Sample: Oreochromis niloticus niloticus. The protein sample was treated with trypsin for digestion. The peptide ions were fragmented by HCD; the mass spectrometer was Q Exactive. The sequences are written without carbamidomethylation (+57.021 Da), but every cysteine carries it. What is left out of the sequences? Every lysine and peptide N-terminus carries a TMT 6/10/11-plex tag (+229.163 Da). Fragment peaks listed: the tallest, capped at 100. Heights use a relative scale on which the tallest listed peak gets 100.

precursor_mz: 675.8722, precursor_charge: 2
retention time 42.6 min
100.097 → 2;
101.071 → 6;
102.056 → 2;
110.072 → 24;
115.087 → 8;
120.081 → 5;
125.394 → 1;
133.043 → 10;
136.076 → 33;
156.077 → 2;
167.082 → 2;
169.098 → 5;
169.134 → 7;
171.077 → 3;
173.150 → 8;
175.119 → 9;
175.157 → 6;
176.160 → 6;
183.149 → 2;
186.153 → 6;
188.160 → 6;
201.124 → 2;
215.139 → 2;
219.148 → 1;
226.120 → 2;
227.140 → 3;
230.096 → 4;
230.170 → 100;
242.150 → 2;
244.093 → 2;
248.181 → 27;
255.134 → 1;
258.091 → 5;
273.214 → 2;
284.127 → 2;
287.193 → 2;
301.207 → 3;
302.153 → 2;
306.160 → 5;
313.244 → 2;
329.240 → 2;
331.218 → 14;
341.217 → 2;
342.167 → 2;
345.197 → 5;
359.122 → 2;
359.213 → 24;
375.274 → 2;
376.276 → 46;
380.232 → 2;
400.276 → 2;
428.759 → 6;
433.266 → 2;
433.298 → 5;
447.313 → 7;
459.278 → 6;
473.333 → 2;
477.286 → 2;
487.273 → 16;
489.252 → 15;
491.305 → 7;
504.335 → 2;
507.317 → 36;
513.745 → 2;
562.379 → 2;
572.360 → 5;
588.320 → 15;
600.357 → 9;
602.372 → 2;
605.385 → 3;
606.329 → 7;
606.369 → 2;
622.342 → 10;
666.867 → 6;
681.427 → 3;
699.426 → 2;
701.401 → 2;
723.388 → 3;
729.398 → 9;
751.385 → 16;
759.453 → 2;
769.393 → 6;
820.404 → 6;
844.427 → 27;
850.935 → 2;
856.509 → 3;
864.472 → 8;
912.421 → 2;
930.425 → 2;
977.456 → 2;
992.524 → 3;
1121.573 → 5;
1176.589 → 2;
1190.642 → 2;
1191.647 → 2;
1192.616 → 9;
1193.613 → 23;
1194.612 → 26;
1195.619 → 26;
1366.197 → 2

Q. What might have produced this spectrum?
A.
  EQLEDMK, 99%

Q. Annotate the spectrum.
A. 101.071 = Imm-Q, 102.056 = Imm-E, 230.170 = intact tag, 331.218 = a1, 359.213 = b1, 376.276 = y1, 459.278 = a2, 487.273 = b2, 507.317 = y2, 572.360 = a3, 600.357 = b3, 622.342 = y3, 666.867 = precursor-H2O++, 701.401 = a4, 729.398 = b4, 751.385 = y4, 844.427 = b5, 864.472 = y5, 992.524 = y6